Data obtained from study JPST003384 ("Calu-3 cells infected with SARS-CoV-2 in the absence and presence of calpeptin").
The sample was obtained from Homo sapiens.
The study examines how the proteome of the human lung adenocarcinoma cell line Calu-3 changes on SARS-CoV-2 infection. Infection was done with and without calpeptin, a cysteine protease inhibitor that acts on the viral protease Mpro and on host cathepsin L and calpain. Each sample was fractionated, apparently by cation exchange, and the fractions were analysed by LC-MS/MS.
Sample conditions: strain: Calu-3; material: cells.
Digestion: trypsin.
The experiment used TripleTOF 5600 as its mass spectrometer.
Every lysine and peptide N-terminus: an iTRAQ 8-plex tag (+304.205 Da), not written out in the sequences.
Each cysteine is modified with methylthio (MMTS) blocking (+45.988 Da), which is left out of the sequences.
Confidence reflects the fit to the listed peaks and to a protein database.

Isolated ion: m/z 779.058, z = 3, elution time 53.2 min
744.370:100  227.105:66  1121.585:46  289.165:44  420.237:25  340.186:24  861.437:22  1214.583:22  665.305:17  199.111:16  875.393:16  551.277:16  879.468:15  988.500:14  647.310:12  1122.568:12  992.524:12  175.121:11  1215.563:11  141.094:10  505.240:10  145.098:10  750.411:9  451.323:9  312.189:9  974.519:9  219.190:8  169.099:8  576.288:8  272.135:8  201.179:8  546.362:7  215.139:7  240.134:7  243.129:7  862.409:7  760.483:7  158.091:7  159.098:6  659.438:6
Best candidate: DMNLTLEPEIMPAATDNR
P(correct): 0.99
Not ruled out: n/a
Modifications: only the fixed ones
Chemical formula: C91[13C]7H163N26[15N]O34S2
Calculated mass: 2334.1502 Da
Matched intensity: 75%
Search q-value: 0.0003
From protein: Aminoacylase-1 (ACY1, Q03154)
Protein's organism: Homo sapiens
Precursor neutral mass: 2334.152 Da
Order not fixed by the main ion series: N3-T5, P8-E9, T15-D16
Assigned peaks:
- 175.121: y1
- 289.165: y2
- 505.240: y4
- 647.310: y6
- 744.370: y7
- 875.393: y8
- 988.500: y9
- 1214.583: y11
- 420.237: b1
- 551.277: b2
- 879.468: b5
- 992.524: b6
- 1121.585: b7
- 158.091: y1-17
- 272.135: y2-17
- 861.437: b5-18
- 974.519: b6-18
- 169.099: PA internal
- 215.139: LT internal
- 227.105: EP internal
- 240.134: PAA internal
- 340.186: LEP internal